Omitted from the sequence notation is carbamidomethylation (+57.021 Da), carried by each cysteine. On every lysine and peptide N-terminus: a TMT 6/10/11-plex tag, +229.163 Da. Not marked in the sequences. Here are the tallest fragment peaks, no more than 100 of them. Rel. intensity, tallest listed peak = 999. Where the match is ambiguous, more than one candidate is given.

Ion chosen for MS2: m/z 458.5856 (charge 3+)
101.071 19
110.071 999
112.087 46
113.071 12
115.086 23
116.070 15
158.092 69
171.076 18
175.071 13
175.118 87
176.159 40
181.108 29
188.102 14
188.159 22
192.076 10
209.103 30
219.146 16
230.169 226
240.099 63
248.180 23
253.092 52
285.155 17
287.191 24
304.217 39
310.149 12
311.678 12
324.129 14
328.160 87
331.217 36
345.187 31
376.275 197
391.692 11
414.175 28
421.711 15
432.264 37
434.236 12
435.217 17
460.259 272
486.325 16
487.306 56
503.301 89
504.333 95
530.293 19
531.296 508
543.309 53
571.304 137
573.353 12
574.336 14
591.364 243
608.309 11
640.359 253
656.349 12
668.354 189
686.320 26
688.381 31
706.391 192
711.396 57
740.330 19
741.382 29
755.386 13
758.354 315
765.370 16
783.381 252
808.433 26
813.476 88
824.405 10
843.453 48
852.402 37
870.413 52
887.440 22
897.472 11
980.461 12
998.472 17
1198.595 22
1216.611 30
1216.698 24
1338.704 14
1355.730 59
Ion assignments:
376.275	y1
504.333	y2
591.364	y3
706.391	y4
843.453	y5
331.217	b1
460.259	b2
531.296	b3
668.354	b4
783.381	b5
870.413	b6
998.472	b7
486.325	y2-18
487.306	y2-17
573.353	y3-18
574.336	y3-17
688.381	y4-18
345.187	y4-17^2
765.370	b5-18
852.402	b6-18
980.461	b7-18
432.264	a2
503.301	a3
640.359	a4
755.386	a5
181.108	internal-AH-28
209.103	internal-AH
253.092	internal-HD
324.129	internal-AHD
101.071	imm(Q)
110.071	imm(H)
230.169	cleaved tag
Proposed peptide: TEAHDSQK
ID confidence: very strong
Competing matches: -
Modifications: only the fixed ones
Elemental formula: C52[13C]8H98N14[15N]2O20
Calculated monoisotopic mass: 1372.7352 Da
Error: -0.2 ppm
Cleavages seen: 7 of 7
Source protein: SH3 domain-containing protein (NEMVEDRAFT_v1g79346, A7RF47)
Residues whose order the peaks leave open: none

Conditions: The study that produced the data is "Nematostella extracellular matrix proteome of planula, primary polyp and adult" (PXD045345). Species of origin: Nematostella vectensis. Recorded for this sample: material: decellularized mesoglea (extracellular matrix). The protease here was trypsin. Instrument = Q Exactive.